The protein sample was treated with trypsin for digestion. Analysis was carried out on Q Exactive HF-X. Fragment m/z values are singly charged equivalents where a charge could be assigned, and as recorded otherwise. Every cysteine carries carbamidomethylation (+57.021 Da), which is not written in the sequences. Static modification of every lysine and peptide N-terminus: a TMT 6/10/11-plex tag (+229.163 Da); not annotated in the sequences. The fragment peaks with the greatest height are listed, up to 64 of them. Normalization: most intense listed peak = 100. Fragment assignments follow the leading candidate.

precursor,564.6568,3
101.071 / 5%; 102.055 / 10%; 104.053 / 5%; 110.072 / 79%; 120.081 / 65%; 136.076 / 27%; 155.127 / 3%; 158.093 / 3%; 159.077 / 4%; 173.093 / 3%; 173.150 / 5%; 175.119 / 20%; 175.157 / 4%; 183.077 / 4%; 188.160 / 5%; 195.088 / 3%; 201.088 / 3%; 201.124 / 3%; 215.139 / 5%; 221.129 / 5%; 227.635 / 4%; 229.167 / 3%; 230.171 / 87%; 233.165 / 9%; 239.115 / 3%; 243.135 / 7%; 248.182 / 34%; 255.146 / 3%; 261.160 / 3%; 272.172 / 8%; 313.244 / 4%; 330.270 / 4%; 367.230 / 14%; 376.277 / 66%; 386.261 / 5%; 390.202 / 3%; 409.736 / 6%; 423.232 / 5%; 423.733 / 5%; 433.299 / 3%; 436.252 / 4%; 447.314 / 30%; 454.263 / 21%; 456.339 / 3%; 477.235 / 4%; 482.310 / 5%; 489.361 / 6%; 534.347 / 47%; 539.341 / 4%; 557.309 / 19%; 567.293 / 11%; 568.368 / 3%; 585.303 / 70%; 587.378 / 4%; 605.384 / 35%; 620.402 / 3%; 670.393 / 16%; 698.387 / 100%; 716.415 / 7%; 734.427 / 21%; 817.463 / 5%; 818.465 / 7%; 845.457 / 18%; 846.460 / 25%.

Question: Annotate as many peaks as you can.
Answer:
  376.277 y1 +K
  447.314 y2 +A
  534.347 y3 +S
  605.384 y4 +A
  734.427 y5 +E
  367.230 b1 +H
  454.263 b2 +S
  227.635 b2++
  585.303 b3 +M
  698.387 b4 +L
  845.457 b5 +F
  423.232 b5++
  587.378 y4-H2O
  716.415 y5-H2O
  436.252 b2-H2O
  567.293 b3-H2O
  557.309 a3
  670.393 a4
  817.463 a5
  159.077 int AS
  173.093 int EA-CO
  183.077 int EA-H2O
  201.088 int EA
  215.139 int IE-CO
  233.165 int LF-CO
  243.135 int IE
  261.160 int LF
  390.202 int FIE
  102.055 immonium E
  104.053 immonium M
  110.072 immonium H
  120.081 immonium F
  230.171 cleaved tag
  423.733 b5++ iso1

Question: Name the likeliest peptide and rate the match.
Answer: HSMLFIEASAK, probability 99%